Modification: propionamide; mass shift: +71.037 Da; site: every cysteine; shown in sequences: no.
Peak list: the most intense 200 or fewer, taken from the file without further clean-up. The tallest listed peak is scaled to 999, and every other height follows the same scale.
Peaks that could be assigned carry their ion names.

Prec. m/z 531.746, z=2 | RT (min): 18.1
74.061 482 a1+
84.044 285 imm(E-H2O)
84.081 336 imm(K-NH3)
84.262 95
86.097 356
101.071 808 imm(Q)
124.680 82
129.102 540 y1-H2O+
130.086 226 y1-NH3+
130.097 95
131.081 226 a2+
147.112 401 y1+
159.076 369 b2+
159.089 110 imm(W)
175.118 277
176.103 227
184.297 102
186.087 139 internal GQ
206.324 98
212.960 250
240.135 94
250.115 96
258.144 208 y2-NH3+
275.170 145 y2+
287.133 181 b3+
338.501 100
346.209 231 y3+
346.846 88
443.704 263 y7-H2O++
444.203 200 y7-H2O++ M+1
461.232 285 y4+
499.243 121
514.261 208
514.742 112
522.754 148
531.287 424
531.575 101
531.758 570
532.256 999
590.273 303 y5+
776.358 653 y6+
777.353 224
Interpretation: TGQWEDAQK (99%)
Chemical formula: C45H67N13O17 | Monoisotopic mass: 1061.4778 Da | Cleavages seen: 7 of 8 | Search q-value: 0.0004 | Measured neutral mass: 1061.477 Da | Termini: one end was not made by the enzyme

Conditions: The sample derives from Bos taurus. The sample: strain: German Holstein; material: kidney cortex and medulla; medium: total mixed ration, 15% crude protein. Proteins were digested with trypsin. MS/MS acquired on Q Exactive HF.